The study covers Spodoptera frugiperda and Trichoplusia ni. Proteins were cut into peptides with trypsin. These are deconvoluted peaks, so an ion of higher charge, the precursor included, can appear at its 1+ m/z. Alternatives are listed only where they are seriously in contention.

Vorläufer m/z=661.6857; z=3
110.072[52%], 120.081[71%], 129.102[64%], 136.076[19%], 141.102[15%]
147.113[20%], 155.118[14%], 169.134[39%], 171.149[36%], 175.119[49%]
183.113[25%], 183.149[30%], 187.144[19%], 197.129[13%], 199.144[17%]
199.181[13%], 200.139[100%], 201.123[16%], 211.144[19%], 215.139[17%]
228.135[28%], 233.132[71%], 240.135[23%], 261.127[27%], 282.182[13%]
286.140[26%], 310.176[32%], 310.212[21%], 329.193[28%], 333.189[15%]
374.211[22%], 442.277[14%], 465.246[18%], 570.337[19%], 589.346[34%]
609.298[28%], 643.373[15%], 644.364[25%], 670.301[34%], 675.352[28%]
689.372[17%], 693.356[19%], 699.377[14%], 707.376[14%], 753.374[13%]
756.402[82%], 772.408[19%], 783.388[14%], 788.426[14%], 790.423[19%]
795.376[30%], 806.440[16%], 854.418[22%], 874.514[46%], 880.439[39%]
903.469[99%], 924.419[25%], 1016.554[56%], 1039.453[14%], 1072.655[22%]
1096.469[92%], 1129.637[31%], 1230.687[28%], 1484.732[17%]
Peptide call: M[Oxidation]LINQHTLLFGEQIGPR - secure
Mods: oxidation on M1
Elemental formula: C88H143N25O25S
Calculated mass: 1982.0408 Da
Precursor mass error: -2.8 ppm
Matched intensity: 40%
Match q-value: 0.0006
Neutral mass: 1982.035 Da
Interpreted peaks: 110.072 is imm(H), 120.081 is imm(F), 175.119 is y1, 197.129 is b2-CH4SO, 233.132 is a2, 261.127 is b2, 310.212 is b3-CH4SO, 329.193 is y3, 374.211 is b3, 442.277 is y4, 570.337 is y5, 689.372 is b6-CH4SO, 699.377 is y6, 753.374 is b6, 756.402 is y7, 790.423 is b7-CH4SO, 854.418 is b7, 903.469 is y8, 1016.554 is y9, 1129.637 is y10, 1230.687 is y11